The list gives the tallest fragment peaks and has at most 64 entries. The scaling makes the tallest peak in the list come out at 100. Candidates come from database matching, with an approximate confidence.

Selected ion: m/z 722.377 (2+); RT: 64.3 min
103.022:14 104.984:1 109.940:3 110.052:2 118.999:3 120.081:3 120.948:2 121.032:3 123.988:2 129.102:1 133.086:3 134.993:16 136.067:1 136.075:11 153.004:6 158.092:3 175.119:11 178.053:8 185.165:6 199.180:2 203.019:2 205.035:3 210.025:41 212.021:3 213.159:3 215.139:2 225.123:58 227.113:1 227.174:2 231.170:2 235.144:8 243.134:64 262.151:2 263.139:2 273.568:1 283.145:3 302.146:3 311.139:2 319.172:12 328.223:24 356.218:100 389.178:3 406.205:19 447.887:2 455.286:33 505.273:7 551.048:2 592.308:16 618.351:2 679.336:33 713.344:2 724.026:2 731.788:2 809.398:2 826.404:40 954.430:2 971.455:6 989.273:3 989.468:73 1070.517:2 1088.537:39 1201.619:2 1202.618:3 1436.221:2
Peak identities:
175.119	y1
262.151	y2
319.172	y3
406.205	y4
505.273	y5
592.308	y6
679.336	y7
826.404	y8
989.468	y9
1088.537	y10
1201.619	y11
243.134	b2
356.218	b3
455.286	b4
618.351	b5
158.092	y1-NH3
302.146	y3-NH3
389.178	y4-NH3
971.455	y9-H2O
1070.517	y10-H2O
225.123	b2-H2O
215.139	a2
328.223	a3
185.165	internal-IV-CO
199.180	internal-II-CO
213.159	internal-IV
227.174	internal-II
235.144	internal-VY-CO
263.139	internal-VY
283.145	internal-YF-CO
311.139	internal-YF
120.081	Imm-F
136.075	Imm-Y
Matches: {"(+42.01)-SIIVYFSSVSGSR": "near certain, 99%"}
Mods: acetylation on the N-terminus
Formula: C65H102N16O21
Calculated mass: 1442.7405 Da
Share of listed intensity explained: 81%
Bonds covered: 11 of 12
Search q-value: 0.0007
Order not shown by the fragments: S1-I2

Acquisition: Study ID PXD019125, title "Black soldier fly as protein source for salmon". In terms of species, the sample is from Salmo salar. The study tested how diets with graded levels of black soldier fly larvae meal or paste, replacing part of the protein of a fishmeal and plant protein control diet, affect gut health, immune response and the skin mucus proteome of pre-smolt Atlantic salmon. Seven diets (two controls, three larvae meal levels, two larvae paste levels) were fed to triplicate tanks for seven weeks, and skin mucus from three fish per diet was analysed by label-free proteomics. For digestion, trypsin was used. Instrument used: Q Exactive. Fragmentation used: HCD.